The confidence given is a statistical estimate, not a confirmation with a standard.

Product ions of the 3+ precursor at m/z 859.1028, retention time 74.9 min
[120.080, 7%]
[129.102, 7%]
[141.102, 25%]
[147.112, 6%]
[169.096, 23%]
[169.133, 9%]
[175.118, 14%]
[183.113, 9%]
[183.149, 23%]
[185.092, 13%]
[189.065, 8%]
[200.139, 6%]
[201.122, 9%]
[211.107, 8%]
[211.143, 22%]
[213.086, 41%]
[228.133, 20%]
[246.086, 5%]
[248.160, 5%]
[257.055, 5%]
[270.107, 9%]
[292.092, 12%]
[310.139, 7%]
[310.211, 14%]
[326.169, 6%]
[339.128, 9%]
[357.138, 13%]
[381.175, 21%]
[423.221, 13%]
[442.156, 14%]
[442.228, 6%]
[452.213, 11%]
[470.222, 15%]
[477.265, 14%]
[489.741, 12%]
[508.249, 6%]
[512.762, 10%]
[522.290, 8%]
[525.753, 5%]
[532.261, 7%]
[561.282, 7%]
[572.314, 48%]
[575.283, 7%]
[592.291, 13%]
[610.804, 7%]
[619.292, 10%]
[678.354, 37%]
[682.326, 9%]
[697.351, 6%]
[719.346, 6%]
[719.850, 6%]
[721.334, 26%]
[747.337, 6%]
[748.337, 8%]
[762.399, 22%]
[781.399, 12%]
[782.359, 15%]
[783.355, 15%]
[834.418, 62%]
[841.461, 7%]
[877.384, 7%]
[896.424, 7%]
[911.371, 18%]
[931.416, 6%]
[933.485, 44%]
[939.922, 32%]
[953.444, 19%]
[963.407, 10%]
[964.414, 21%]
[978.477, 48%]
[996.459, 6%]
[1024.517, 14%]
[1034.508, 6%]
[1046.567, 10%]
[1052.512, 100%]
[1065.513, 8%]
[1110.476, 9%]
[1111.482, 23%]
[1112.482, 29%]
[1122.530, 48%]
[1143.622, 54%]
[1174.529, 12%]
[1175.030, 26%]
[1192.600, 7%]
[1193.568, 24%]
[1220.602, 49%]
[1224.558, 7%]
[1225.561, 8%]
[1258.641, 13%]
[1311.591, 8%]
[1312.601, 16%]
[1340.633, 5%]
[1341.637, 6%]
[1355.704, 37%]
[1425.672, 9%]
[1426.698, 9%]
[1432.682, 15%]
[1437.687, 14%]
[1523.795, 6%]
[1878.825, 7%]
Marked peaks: 1052.512 is b10, 834.418 is y7, 1143.622 is y10, 1220.602 is b12, 572.314 is y10++, 933.485 is y8, 1355.704 is y12, 678.354 is y12++, 721.334 is y6, 762.399 is y14++, 381.175 is internal PAPD, 953.444 is b9, 1432.682 is b14, 310.211 is internal PLV, 1024.517 is a10, 477.265 is y4, 1258.641 is y11, 423.221 is internal PDPL, 592.291 is y5, 781.399 is b7, 1046.567 is y9, 682.326 is b6, 522.290 is internal PDPLV, 896.424 is b8, 610.804 is b12++, 1192.600 is a12, 129.102 is y1-H2O, 310.139 is internal PDP, 575.283 is b11++, 1523.795 is y14, 326.169 is internal DPL, 147.112 is y1, 1034.508 is b10-H2O, 248.160 is y2
Hits:
* GPYQVHVDGVPAPDPLVIEDTQTK	confident, 99%
Mods: none
Molecular formula: C115H179N29O38
Monoisotopic mass: 2574.2966 Da
Precursor error: -3.9 ppm
Intensity explained: 45%
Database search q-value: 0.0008
Protein match: Uncharacterized protein (NVIE_020230, A0A060HM78)
Position in protein: 270-293
Taxon: Nitrososphaera viennensis
Likely co-fragmented peptide: INPDGSIPDDNPFAGSPVYSYGHR [z=3] - 175.118 is y1, 228.133 is b2, 532.261 is y4, 619.292 is y5, 697.351 is b7, 782.359 is y6, 978.477 is y8, 1065.513 is y9, 1122.530 is y10, 1193.568 is y11, 1340.633 is y12, 1437.687 is y13, 1878.825 is y17

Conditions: Sampled organism(s): Nitrososphaera viennensis EN76. Experimental condition: strain: EN76; material: membrane protein complex (ammonia monooxygenase band); treatment: DSSO cross-linking; medium: freshwater medium with ammonium chloride and pyruvate, continuous culture; extract: DDM membrane extract, BN-PAGE band 7. The digestion used trypsin. Data were collected with HCD fragmentation on Q Exactive HF.